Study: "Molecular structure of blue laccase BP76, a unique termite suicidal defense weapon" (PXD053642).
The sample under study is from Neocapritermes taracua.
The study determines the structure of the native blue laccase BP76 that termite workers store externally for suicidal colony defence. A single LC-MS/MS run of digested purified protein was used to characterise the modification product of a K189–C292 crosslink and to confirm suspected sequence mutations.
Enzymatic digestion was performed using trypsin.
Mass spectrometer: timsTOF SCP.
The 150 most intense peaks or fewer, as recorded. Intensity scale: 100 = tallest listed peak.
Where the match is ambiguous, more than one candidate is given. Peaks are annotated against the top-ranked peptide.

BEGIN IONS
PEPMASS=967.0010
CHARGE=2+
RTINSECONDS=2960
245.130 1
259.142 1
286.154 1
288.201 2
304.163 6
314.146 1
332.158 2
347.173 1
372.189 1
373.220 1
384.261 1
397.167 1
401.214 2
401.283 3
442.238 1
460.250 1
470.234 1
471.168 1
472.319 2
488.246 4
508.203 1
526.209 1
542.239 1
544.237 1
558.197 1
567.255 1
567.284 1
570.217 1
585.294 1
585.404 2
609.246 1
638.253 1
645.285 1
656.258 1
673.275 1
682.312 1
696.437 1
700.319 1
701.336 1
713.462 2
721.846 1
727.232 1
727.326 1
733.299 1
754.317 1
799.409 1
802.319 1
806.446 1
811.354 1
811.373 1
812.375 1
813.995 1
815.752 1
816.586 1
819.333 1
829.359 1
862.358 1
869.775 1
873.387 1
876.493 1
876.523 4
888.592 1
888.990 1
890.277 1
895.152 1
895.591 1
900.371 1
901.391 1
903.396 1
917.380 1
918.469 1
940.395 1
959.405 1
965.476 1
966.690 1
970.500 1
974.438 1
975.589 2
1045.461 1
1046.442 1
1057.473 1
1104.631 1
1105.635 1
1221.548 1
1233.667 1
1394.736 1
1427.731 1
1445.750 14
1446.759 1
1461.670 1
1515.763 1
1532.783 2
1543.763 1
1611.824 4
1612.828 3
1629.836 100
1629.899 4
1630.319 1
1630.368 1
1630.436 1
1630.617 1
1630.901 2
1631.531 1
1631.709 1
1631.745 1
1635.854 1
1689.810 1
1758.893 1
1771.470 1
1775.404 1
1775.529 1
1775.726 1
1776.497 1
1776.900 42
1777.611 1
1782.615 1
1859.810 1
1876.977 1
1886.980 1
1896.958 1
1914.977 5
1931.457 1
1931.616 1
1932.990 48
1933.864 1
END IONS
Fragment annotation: 288.201 = y2 +LR, 401.283 = y3 +L, 472.319 = y4 +A, 585.404 = y5 +L, 713.462 = y6 +Q, 876.523 = y7 +Y, 975.589 = y8 +V, 1104.631 = y9 +E, 1233.667 = y10 +E, 1445.750 = y12 +PD, 1532.783 = y13 +S, 1629.836 = y14 +P, 1776.900 = y15 +F, 304.163 = b3 +GVF, 401.214 = b4 +P, 488.246 = b5 +S, 585.294 = b6 +P, 700.319 = b7 +D, 829.359 = b8 +E, 1057.473 = b10 +EV, 1461.670 = b13 +YQL, 1758.893 = b16 +ALL, 384.261 = y3-NH3, 696.437 = y6-NH3, 1427.731 = y12-H2O, 1515.763 = y13-NH3, 1611.824 = y14-H2O, 286.154 = b3-H2O, 470.234 = b5-H2O, 567.284 = b6-H2O, 682.312 = b7-H2O, 811.354 = b8-H2O, 940.395 = b9-H2O, 373.220 = a4, 460.250 = a5, 1932.990 = prec, 314.146 = internal FPS-H2O, 332.158 = internal FPS, 397.167 = internal PSPD, 471.168 = internal PDEE, 526.209 = internal PSPDE, 733.299 = internal PDEEVY, 1105.635 = y9 M+1, 1446.759 = y12 M+1, 1612.828 = y14-H2O M+1
Putative peptide: GVFPSPDEEVYQLALLR (prob. 99%)
Modifications: none | Bond coverage: 15 of 16 | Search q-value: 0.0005 | Neutral mass: 1931.987 Da | Stretches of unproven order: G1-V2